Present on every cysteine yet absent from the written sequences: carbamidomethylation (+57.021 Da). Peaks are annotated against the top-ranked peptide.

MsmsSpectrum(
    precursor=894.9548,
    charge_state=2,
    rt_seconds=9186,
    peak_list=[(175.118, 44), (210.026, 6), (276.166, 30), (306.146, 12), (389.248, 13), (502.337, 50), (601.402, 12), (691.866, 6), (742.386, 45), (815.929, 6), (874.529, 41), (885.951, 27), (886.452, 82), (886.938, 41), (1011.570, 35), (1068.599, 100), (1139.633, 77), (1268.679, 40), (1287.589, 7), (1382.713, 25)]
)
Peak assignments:
| m/z | ion |
|---|---|
| 1068.60 | y9 |
| 886.45 | prec-NH3++ |
| 1139.63 | y10 |
| 502.34 | y4 |
| 742.39 | y13++ |
| 175.12 | y1 |
| 874.53 | y7 |
| 1268.68 | y11 |
| 1011.57 | y8 |
| 276.17 | y2 |
| 885.95 | prec-H2O++ |
| 1382.71 | y12 |
| 389.25 | y3 |
| 601.40 | y5 |
| 306.15 | b3 |
| 1287.59 | b12 |
| 691.87 | y12++ |
| 815.93 | y14++ |
Best match: TGFTNEAGHCLVLLTR
Probability correct: 0.99
Mods: only the fixed ones
Formula: C77H125N23O24S
Calculated mass: 1787.8989 Da
Protein match: Periplasmic murein D-alanyl-D-alanine endopeptidase (pbpG, Q88GD0)
Precursor neutral mass: 1787.895 Da
Residues the ladder does not order: T1-G2, C10-L11

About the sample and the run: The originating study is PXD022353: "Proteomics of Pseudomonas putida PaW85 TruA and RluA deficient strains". Species sampled: Pseudomonas putida KT2440. Digestion of the proteins employed trypsin. Measurements were performed with LTQ Orbitrap XL as the instrument.